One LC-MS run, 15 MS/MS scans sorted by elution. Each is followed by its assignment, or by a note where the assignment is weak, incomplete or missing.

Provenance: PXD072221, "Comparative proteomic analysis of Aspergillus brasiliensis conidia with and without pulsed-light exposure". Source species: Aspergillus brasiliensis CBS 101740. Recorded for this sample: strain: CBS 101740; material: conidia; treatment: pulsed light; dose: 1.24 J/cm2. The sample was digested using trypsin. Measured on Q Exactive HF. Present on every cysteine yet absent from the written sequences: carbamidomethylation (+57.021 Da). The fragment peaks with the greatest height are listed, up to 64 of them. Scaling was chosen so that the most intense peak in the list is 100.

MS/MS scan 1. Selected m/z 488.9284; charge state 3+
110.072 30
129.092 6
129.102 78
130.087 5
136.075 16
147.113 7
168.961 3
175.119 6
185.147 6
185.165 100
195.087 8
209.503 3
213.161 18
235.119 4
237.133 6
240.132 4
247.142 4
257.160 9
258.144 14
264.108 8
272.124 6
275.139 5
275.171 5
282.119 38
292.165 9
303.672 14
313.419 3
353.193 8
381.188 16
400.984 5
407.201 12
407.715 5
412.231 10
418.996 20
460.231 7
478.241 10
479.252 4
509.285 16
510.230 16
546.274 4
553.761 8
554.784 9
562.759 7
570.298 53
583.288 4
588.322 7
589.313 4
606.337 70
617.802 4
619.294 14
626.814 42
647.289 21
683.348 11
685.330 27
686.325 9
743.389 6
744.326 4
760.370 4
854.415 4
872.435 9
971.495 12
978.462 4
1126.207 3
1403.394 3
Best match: VISGHVEHPPHQK
Probability: 99%
Monoisotopic mass: 1463.7633 Da; Precursor error: +0.0 ppm; Backbone bonds with an ion: 12 of 12; From protein: Acetoacetate decarboxylase (ASPBRDRAFT_666359, A0A1L9U340); Position in protein: 135-147
Annotation:
110.072: immonium H
129.102: y1-H2O
130.087: y1-NH3
147.113: y1
185.165: a2
195.087: int GH
213.161: b2
235.119: int HP
237.133: int HV
257.160: y2-H2O
258.144: y2-NH3
264.108: int SGH-H2O
275.171: y2
282.119: int SGH
303.672: y5 2+
381.188: int SGHV
412.231: y3
460.231: int PPHQ
509.285: y4
546.274: y9-NH3 2+
554.784: y9 2+
583.288: y10 2+
589.313: y5-NH3
606.337: y5
617.802: y11-H2O 2+
626.814: y11 2+
683.348: y12 2+
743.389: y6
854.415: y7-H2O
872.435: y7
971.495: y8

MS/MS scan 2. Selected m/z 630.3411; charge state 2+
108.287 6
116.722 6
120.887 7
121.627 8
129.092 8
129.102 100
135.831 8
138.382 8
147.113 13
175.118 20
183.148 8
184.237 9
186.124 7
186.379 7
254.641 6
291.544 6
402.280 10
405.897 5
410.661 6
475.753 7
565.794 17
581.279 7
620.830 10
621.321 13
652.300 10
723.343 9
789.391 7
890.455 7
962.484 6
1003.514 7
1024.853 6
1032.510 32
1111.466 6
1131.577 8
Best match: KVAATAAHEAYK
Probability: 90%
Monoisotopic mass: 1258.6670 Da; Precursor error: +0.5 ppm; Backbone bonds with an ion: 5 of 11; From protein: 14-3-3 domain-containing protein (ASPBRDRAFT_197436, A0A1L9UGE7); Position in protein: 171-182
Annotation:
129.102: y1-H2O
147.113: y1
475.753: b10 2+
789.391: y7
1032.510: y10
1131.577: y11

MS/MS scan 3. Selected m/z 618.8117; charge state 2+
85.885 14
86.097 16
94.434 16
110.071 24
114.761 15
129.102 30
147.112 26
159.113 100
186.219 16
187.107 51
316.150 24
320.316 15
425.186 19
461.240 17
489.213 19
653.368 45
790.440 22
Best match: SVEMHHQQLK
Probability: 99%
Monoisotopic mass: 1235.6081 Da; Precursor error: +0.6 ppm; Backbone bonds with an ion: 7 of 9; From protein: Elongation factor 1-alpha (ASPBRDRAFT_180763, A0A1L9UG37); Position in protein: 290-299
Annotation:
86.097: immonium L/I
110.071: immonium H
129.102: y1-H2O
147.112: y1
159.113: a2
187.107: b2
316.150: b3
425.186: b7 2+
461.240: y7 2+
489.213: b8 2+
653.368: y5
790.440: y6

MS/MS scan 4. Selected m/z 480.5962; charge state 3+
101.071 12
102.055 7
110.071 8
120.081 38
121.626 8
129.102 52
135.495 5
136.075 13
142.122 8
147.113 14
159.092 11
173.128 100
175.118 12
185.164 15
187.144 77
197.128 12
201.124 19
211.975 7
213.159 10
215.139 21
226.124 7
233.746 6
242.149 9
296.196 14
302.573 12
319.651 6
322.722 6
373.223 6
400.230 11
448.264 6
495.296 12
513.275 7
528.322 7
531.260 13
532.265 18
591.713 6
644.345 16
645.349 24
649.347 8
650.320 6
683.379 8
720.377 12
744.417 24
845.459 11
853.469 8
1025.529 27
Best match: TVTLGDGTTVGYKK
Probability: 90%
Monoisotopic mass: 1438.7668 Da; Precursor error: +0.0 ppm; Backbone bonds with an ion: 5 of 13; From protein: Amine oxidase domain-containing protein (ASPBRDRAFT_38309, A0A1L9UWC2); Position in protein: 273-286
Annotation:
129.102: y1-H2O
136.075: immonium Y
147.113: y1
173.128: a2
201.124: b2
495.296: y4
513.275: y10 2+
853.469: y8
1025.529: y10

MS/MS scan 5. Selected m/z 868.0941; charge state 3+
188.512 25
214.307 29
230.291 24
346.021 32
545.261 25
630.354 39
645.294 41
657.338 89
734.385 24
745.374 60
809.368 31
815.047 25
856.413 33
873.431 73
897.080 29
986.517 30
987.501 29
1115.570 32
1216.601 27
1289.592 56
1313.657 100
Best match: VGKDIEGM(+15.99)KDEAPTELQDQVQQK
Probability: 90%
Monoisotopic mass: 2601.2592 Da; Precursor error: +0.5 ppm; Backbone bonds with an ion: 8 of 22; From protein: DUF6987 domain-containing protein (ASPBRDRAFT_130294, A0A1L9UDQ2); Position in protein: 162-184
Annotation:
545.261: b10 2+
630.354: y5
645.294: b12 2+
657.338: y11 2+
745.374: y6
856.413: y7-NH3
873.431: y7
986.517: y8
1115.570: y9
1216.601: y10
1289.592: b12
1313.657: y11

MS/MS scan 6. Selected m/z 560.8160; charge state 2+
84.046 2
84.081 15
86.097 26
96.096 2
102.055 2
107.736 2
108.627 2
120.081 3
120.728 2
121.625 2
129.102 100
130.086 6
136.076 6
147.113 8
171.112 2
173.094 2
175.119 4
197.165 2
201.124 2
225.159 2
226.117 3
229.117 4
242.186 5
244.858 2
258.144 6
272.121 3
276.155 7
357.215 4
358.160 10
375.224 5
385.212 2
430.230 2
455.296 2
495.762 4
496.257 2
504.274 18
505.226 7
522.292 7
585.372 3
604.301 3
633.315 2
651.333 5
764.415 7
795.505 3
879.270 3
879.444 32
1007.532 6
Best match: IKDIEFVEK
Probability: 99%
Monoisotopic mass: 1119.6176 Da; Precursor error: -0.1 ppm; Backbone bonds with an ion: 8 of 8; From protein: Obg-like ATPase 1 (ASPBRDRAFT_122179, A0A1L9UQP3); Position in protein: 153-161
Annotation:
84.046: immonium E-H2O
84.081: immonium K-NH3
86.097: immonium L/I
102.055: immonium E
120.081: immonium F
129.102: y1-H2O
130.086: y1-NH3
147.113: y1
201.124: int DI-CO
225.159: b2-NH3
229.117: int DI
242.186: b2
258.144: y2-H2O
276.155: y2
357.215: b3
358.160: int DIE
375.224: y3
495.762: y8-NH3 2+
504.274: y8 2+
505.226: int DIEF
522.292: y4
651.333: y5
764.415: y6
879.444: y7
1007.532: y8

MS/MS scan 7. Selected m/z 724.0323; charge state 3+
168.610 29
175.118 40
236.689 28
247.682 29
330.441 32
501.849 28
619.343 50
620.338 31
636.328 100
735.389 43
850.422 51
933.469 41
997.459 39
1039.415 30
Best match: KDYVILGGGQAAM(+15.99)DVTTTSAR
Probability: 90%
Monoisotopic mass: 2169.0736 Da; Precursor error: +0.7 ppm; Backbone bonds with an ion: 6 of 20; From protein: Eukaryotic translation initiation factor 3 subunit I (TIF34, A0A1L9UVB5); Position in protein: 245-265
Annotation:
175.118: y1
619.343: b5
636.328: y6
735.389: y7
850.422: y8
997.459: y9

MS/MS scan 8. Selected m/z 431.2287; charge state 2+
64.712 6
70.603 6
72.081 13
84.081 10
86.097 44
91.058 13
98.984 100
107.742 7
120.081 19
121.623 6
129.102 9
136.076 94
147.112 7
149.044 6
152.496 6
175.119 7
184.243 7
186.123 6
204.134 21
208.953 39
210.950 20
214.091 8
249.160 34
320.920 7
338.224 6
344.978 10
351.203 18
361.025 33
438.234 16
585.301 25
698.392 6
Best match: YLFSFGK
Probability: 99%
Monoisotopic mass: 860.4432 Da; Precursor error: -0.5 ppm; Backbone bonds with an ion: 6 of 6; From protein: Cytochrome P450 (ASPBRDRAFT_119291, A0A1L9UT29); Position in protein: 436-442
Annotation:
84.081: immonium K-NH3
86.097: immonium L/I
120.081: immonium F
129.102: y1-H2O
136.076: immonium Y
147.112: y1
186.123: y2-H2O
204.134: y2
249.160: a2
351.203: y3
438.234: y4
585.301: y5
698.392: y6

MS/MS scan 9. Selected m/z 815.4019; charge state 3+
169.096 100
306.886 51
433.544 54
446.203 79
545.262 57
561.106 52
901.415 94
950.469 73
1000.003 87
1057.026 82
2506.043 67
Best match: PAYNVVVFAGDHCGPEVTAEAIK
Probability: 60%
Annotation:
169.096: b2
446.203: b4
545.262: b5
950.469: y18 2+
1000.003: y19 2+
1057.026: y20 2+

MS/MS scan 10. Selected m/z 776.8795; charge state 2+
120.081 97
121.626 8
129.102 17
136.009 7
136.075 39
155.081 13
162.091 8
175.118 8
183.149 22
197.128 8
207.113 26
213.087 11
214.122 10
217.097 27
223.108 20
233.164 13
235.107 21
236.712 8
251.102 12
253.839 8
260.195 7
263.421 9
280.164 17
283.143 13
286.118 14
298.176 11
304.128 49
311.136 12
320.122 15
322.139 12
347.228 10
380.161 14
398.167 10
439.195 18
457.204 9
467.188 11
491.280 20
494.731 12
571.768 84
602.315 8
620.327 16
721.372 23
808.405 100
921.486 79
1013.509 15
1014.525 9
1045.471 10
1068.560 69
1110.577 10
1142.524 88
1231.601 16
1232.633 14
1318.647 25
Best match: FSSYFLSTEGSSLK
Probability: 99%
Monoisotopic mass: 1551.7457 Da; Precursor error: -0.8 ppm; Backbone bonds with an ion: 10 of 13; From protein: Nephrocystin 3-like N-terminal domain-containing protein (ASPBRDRAFT_211648, A0A1L9U3L0); Position in protein: 1659-1672
Annotation:
120.081: immonium F
129.102: y1-H2O
136.075: immonium Y
207.113: a2
217.097: b2-H2O
223.108: int SY-CO
235.107: b2
251.102: int SY
260.195: y2
283.143: int YF-CO
304.128: b3-H2O
311.136: int YF
322.139: b3
347.228: y3
380.161: int SYF-H2O
398.167: int SYF
467.188: b4-H2O
491.280: y5
602.315: y6-H2O
620.327: y6
721.372: y7
808.405: y8
921.486: y9
1068.560: y10
1318.647: y12

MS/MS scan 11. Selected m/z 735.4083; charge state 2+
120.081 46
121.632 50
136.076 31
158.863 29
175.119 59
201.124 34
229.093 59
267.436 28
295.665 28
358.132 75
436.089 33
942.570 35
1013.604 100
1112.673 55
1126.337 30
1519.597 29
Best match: NNEVATQALQLLR
Probability: 90%
Monoisotopic mass: 1468.7998 Da; Precursor error: +1.5 ppm; Backbone bonds with an ion: 5 of 12; From protein: Phosphatidate phosphatase APP1 catalytic domain-containing protein (ASPBRDRAFT_56468, A0A1L9UGA2); Position in protein: 614-626
Annotation:
175.119: y1
229.093: b2
358.132: b3
942.570: y8
1013.604: y9
1112.673: y10

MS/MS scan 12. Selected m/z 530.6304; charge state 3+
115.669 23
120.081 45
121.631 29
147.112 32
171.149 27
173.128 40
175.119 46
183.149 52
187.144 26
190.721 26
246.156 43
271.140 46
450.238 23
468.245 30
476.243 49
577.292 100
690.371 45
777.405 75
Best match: EAATLLTLSITTEAR
Probability: 90%
Monoisotopic mass: 1588.8672 Da; Precursor error: +1.4 ppm; Backbone bonds with an ion: 6 of 14; From protein: Stress response protein Rds1 (ASPBRDRAFT_237071, A0A1L9V084); Position in protein: 262-276
Annotation:
175.119: y1
246.156: y2
468.245: b5-H2O
476.243: y4
577.292: y5
690.371: y6
777.405: y7

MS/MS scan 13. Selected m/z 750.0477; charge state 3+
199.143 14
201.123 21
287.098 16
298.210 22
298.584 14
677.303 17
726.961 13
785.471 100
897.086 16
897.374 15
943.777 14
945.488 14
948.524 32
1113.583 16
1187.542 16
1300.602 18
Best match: TGDVRPDEDTTLYPVMLGLR
Probability: 60%
Annotation:
785.471: y7
948.524: y8
1300.602: b12

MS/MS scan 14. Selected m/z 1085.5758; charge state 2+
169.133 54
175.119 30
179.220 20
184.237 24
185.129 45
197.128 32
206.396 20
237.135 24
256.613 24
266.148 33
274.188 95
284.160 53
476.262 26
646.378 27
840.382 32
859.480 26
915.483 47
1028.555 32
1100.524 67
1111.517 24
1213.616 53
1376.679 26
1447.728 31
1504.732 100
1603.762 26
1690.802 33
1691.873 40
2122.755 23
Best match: LAVPVSVGAYIFNSSIYDVR
Probability: 90%
Monoisotopic mass: 2169.1470 Da; Precursor error: -4.6 ppm; Backbone bonds with an ion: 8 of 19; From protein: Prohibitin (ASPBRDRAFT_194502, A0A1L9UPT5); Position in protein: 11-30
Annotation:
169.133: int VP-CO
175.119: y1
185.129: b2
197.128: int VP
266.148: int PVS-H2O
274.188: y2
284.160: int PVS
1100.524: y9
1213.616: y10
1376.679: y11
1447.728: y12
1504.732: y13

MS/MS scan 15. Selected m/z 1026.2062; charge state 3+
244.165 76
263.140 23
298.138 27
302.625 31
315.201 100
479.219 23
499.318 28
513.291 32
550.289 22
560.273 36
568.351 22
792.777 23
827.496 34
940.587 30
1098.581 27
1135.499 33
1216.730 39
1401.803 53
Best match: YVESVIDEEAPASTALGQYLLNTLALAPK
Probability: 90%
Monoisotopic mass: 3075.6016 Da; Precursor error: -1.6 ppm; Backbone bonds with an ion: 10 of 28; From protein: Eukaryotic translation initiation factor 3 subunit F (ASPBRDRAFT_29199, A0A1L9URA3); Position in protein: 235-263
Annotation:
244.165: y2
263.140: b2
298.138: int EAP
315.201: y3
479.219: b4
499.318: y5
560.273: b5-H2O
827.496: y8
940.587: y9
1135.499: b10
1216.730: y11
1401.803: y13